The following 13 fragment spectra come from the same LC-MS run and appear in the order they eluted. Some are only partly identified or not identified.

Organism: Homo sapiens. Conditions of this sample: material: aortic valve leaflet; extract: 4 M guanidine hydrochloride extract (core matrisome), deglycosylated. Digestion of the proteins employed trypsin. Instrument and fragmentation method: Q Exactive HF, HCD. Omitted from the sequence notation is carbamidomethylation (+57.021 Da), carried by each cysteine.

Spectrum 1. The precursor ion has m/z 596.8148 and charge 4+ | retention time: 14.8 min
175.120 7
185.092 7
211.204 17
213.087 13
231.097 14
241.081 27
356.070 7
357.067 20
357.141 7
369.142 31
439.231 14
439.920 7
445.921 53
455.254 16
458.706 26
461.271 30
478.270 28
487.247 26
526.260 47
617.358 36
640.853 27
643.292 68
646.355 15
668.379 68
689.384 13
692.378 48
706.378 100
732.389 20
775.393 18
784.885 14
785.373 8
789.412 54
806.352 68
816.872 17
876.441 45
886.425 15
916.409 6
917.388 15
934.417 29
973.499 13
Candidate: TTTRPTRPKPSGMPSGN(deam)GVGTGVK
Chance of being right: 0.90
Next best: -
Backbone bonds with an ion: 7 of 23; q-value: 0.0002
Fragment annotation: 185.092: b2-H2O | 357.141: internal-PSGN(deam) | 461.271: y5 | 487.247: y11++ | 617.358: y7 | 640.853: b12++ | 706.378: b13++ | 732.389: y8 | 789.412: y9 | 876.441: y10 | 973.499: y11

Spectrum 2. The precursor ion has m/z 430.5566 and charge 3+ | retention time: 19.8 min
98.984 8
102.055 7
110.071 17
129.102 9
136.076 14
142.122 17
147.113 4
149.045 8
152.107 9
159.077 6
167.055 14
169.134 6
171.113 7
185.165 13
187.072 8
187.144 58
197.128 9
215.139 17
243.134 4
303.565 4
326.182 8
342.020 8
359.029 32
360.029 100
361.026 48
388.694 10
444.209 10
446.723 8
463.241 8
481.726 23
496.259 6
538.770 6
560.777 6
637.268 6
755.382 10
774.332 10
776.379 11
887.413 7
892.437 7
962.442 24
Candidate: LTIGEGQQHHLG
Chance of being right: 0.85
Next best: none of these (prob. 0.15)
Backbone bonds with an ion: 5 of 11; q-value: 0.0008
Fragment annotation: 102.055: imm(E) | 110.071: imm(H) | 171.113: y2-H2O | 187.144: a2 | 197.128: b2-H2O | 215.139: b2 | 326.182: y3 | 388.694: y7++ | 444.209: y8-H2O++ | 463.241: y4 | 481.726: y9++ | 776.379: y7 | 887.413: y8-H2O | 962.442: y9

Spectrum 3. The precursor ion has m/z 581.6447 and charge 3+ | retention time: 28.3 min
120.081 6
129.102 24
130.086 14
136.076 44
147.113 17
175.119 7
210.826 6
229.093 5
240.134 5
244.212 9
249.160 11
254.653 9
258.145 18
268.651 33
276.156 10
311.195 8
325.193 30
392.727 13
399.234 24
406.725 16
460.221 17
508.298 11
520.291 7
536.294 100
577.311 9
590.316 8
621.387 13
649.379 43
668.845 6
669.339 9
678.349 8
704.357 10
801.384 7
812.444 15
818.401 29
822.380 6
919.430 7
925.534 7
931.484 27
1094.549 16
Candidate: RLEHLYLNNNSIEK
Chance of being right: 0.99
Next best: -
Backbone bonds with an ion: 9 of 13; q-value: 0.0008
Fragment annotation: 129.102: y1-H2O | 130.086: y1-NH3 | 136.076: imm(Y) | 147.113: y1 | 229.093: internal-NN | 258.145: y2-H2O | 268.651: b4++ | 276.156: y2 | 325.193: b5++ | 399.234: b3 | 406.725: b6++ | 508.298: a4 | 520.291: b8++ | 536.294: b4 | 577.311: b9++ | 590.316: y5 | 621.387: a5 | 649.379: b5 | 668.845: b11-H2O++ | 669.339: b11-NH3++ | 704.357: y6 | 812.444: b6 | 818.401: y7 | 925.534: b7 | 931.484: y8 | 1094.549: y9

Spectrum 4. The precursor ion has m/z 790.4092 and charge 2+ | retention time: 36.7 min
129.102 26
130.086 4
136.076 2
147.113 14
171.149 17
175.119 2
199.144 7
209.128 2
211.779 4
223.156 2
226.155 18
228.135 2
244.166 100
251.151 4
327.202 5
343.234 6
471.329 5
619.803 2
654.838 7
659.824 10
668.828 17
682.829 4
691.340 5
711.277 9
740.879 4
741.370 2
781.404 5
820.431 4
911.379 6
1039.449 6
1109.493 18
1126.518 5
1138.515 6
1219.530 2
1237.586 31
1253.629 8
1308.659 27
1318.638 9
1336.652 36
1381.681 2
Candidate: VVQCSDLGLDKVPK plus a sodium ion in place of a proton (+21.982 Da), site not determined
Chance of being right: 0.90
Next best: -
Fragment annotation: 129.102: y1-H2O | 130.086: y1-NH3 | 147.113: y1 | 171.149: a2 | 199.144: b2 | 226.155: y2-H2O | 228.135: internal-VQ | 244.166: y2 | 327.202: b3 | 343.234: y3 | 471.329: y4 | 659.824: b12-H2O++ | 668.828: b12++ | 682.829: y12-NH3++ | 691.340: y12++ | 711.277: b6 | 740.879: y13++ | 781.404: p-H2O++ | 1109.493: b10 | 1237.586: b11 | 1253.629: y11 | 1308.659: a12 | 1318.638: b12-H2O | 1336.652: b12 | 1381.681: y12

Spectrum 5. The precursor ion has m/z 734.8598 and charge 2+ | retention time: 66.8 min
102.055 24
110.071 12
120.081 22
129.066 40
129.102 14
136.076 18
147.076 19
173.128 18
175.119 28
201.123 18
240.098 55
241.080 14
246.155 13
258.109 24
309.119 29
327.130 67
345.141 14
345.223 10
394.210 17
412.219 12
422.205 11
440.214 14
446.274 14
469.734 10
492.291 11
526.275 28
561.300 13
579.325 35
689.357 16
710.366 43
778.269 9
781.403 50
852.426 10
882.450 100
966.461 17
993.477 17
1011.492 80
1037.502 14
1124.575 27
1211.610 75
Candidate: Q(deam)QSLETAMSFVAR
Chance of being right: 0.90
Next best: QQ(deam)SLETAMSFVAR (prob. 0.10)
The doubt is over which residue is modified.
Backbone bonds with an ion: 11 of 12
Fragment annotation, assuming the first: 102.055: a1 | 120.081: imm(F) | 173.128: internal-SL-CO | 175.119: y1 | 201.123: internal-SL | 240.098: b2-H2O | 241.080: b2-NH3 | 246.155: y2 | 258.109: b2 | 327.130: b3-H2O | 345.141: b3 | 345.223: y3 | 440.214: b4-H2O | 492.291: y4 | 579.325: y5 | 710.366: y6 | 781.403: y7 | 882.450: y8 | 993.477: y9-H2O | 1011.492: y9 | 1124.575: y10 | 1211.610: y11

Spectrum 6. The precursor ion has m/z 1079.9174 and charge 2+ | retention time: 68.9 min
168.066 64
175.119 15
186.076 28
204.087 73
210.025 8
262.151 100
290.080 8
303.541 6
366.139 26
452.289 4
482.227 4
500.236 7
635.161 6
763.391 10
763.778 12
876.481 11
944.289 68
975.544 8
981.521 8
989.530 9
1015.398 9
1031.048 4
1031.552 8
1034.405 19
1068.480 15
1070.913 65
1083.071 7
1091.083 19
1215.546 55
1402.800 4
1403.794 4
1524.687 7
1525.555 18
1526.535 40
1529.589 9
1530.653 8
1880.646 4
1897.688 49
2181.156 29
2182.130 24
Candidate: no reliable match

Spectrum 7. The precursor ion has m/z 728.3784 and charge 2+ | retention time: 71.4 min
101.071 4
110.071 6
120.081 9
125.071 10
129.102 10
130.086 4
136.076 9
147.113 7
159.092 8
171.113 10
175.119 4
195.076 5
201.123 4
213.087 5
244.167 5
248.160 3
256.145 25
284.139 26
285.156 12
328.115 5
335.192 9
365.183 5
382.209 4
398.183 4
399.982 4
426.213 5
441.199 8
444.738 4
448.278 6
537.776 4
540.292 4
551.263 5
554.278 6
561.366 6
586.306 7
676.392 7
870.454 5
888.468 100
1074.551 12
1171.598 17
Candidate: IGNPWPDDLLSTK
Chance of being right: 0.99
Next best: -
Backbone bonds with an ion: 10 of 12; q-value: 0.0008
Fragment annotation: 129.102: y1-H2O | 130.086: y1-NH3 | 147.113: y1 | 159.092: imm(W) | 171.113: b2 | 201.123: internal-LS | 213.087: internal-PD | 248.160: y2 | 256.145: internal-PW-CO | 284.139: internal-PW | 285.156: b3 | 328.115: internal-PDD | 335.192: y3 | 365.183: b4-NH3 | 382.209: b4 | 398.183: internal-NPW | 441.199: internal-PDDL | 444.738: y8++ | 448.278: y4 | 537.776: y9++ | 551.263: b5-NH3 | 561.366: y5 | 586.306: y10++ | 676.392: y6 | 870.454: y8-H2O | 888.468: y8 | 1074.551: y9 | 1171.598: y10

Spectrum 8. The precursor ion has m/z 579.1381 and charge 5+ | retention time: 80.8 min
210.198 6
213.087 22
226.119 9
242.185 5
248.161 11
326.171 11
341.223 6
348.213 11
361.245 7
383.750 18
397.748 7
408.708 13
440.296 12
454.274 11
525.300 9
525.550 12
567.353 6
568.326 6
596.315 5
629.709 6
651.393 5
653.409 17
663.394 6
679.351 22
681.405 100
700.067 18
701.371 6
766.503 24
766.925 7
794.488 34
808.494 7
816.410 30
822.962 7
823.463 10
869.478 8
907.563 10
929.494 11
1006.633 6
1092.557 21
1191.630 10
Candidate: LARVPSGLPDLKLLQVVYLHSNN(deam)ITK selected as M+2
Chance of being right: 0.55
Next best: LARVPSGLPDLKLLQVVYLHSN(deam)NITK selected as M+2 (prob. 0.20); LARVPSGLPDLKLLQ(deam)VVYLHSNNITK selected as M+2 (prob. 0.10)
Fragment annotation, assuming the first: 248.161: y2 | 326.171: internal-LPD | 361.245: y3 | 397.748: b8++ | 440.296: b4 | 567.353: internal-PDLKL | 653.409: a7 | 663.394: b7-H2O | 681.405: b7 | 794.488: b8

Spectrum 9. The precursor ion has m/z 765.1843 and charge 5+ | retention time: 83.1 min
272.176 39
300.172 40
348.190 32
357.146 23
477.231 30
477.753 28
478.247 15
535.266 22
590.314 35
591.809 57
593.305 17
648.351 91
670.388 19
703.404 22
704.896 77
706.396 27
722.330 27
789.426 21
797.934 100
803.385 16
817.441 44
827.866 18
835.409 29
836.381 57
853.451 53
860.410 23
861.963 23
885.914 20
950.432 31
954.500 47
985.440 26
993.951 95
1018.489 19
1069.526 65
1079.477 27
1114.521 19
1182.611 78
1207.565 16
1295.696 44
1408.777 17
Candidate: NNQIDHIDEKAFEN(deam)VTDLQWLILDHNLLENSK selected as M+2
Chance of being right: 0.75
Next best: NNQIDHIDEKAFENVTDLQWLILDHNLLENSK selected as M+3 (prob. 0.15)
Either deamidation, or the instrument picked a heavier isotope.
Fragment annotation, assuming the first: 272.176: internal-WL-CO | 300.172: internal-WL | 348.190: y3 | 477.231: y4 | 477.753: y8++ | 535.266: y9++ | 590.314: y5 | 591.809: y10++ | 648.351: y11++ | 703.404: y6 | 704.896: y12++ | 789.426: y13-NH3++ | 797.934: y13++ | 817.441: y7 | 835.409: b7 | 853.451: y14-NH3++ | 861.963: y14++ | 950.432: b8 | 954.500: y8 | 1069.526: y9 | 1079.477: b9 | 1182.611: y10 | 1207.565: b10 | 1295.696: y11 | 1408.777: y12

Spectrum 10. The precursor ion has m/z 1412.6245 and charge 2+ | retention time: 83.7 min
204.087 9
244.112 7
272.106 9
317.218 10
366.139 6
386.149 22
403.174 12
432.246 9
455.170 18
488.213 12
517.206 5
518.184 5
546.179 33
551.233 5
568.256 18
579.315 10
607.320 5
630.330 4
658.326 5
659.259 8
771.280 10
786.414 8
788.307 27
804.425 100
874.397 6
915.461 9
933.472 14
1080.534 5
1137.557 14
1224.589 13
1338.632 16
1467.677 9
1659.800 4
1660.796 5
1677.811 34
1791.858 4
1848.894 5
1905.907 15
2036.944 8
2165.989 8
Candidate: (+26)-NMNCIEMGGNPLENSGFEPGAFDGLK
Chance of being right: 0.90
Next best: -
Backbone bonds with an ion: 18 of 25; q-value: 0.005
Fragment annotation: 244.112: a2 | 272.106: b2 | 317.218: y3 | 386.149: b3 | 432.246: y4 | 488.213: internal-PGAFD | 517.206: internal-NCIE | 518.184: a4 | 546.179: b4 | 579.315: y5 | 659.259: b5 | 771.280: b6-NH3 | 786.414: y8-H2O | 788.307: b6 | 804.425: y8 | 915.461: y9-H2O | 933.472: y9 | 1080.534: y10 | 1137.557: y11 | 1224.589: y12 | 1338.632: y13 | 1467.677: y14 | 1659.800: y16-H2O | 1660.796: y16-NH3 | 1677.811: y16 | 1791.858: y17 | 1905.907: y19 | 2036.944: y20 | 2165.989: y21

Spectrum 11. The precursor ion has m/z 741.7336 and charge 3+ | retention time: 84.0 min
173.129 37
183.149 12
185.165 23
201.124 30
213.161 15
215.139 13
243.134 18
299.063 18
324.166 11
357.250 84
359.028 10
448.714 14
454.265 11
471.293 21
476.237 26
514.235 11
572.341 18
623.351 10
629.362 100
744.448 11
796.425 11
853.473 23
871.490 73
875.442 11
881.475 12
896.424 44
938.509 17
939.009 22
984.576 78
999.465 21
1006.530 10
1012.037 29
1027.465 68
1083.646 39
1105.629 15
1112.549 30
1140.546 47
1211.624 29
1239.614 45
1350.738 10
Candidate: no confident match

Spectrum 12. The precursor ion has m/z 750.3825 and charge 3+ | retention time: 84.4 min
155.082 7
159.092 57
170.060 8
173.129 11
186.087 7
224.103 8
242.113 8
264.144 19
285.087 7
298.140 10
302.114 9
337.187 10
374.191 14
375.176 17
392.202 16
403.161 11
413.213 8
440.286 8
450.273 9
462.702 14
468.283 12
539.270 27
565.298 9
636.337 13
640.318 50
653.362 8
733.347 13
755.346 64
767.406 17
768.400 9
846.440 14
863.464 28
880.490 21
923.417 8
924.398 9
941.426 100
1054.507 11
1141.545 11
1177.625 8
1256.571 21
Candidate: GPSLLNANLLDSLWDTFQN(deam)K selected as M+2
Chance of being right: 0.70
Next best: GPSLLNANLLDSLWDTFQ(deam)NK selected as M+2 (prob. 0.15); none of these (prob. 0.15)
Fragment annotation, assuming the first: 155.082: b2 | 159.092: imm(W) | 224.103: b3-H2O | 242.113: b3 | 337.187: b4-H2O | 403.161: internal-WDT | 413.213: internal-LNAN | 440.286: a5 | 450.273: b5-H2O | 468.283: b5 | 565.298: b6-NH3 | 636.337: b7-NH3 | 653.362: b7 | 767.406: b8 | 863.464: b9-NH3 | 880.490: b9 | 1177.625: b12-H2O

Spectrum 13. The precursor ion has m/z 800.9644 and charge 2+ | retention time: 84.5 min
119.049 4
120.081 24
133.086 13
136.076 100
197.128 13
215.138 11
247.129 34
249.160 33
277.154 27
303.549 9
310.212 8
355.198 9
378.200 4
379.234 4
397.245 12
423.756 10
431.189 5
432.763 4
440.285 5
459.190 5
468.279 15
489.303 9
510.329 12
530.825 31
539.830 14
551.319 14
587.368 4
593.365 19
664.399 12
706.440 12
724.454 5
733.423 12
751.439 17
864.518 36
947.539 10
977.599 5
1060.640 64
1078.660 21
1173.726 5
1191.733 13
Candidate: LPSGLPVSLLTLYLD
Chance of being right: 0.98
Next best: -
Backbone bonds with an ion: 9 of 14; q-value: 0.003
Fragment annotation: 136.076: imm(Y) | 197.128: internal-PV | 215.138: internal-LT | 247.129: y2 | 249.160: internal-LY-CO | 277.154: internal-LY | 310.212: internal-LPV | 355.198: b4 | 378.200: internal-TLY | 397.245: internal-LPVS | 440.285: a5 | 468.279: b5 | 510.329: internal-PVSLL | 551.319: internal-PSGLPV | 664.399: b7 | 733.423: b8-H2O | 751.439: b8 | 864.518: b9 | 977.599: b10 | 1060.640: b11-H2O | 1078.660: b11 | 1173.726: b12-H2O | 1191.733: b12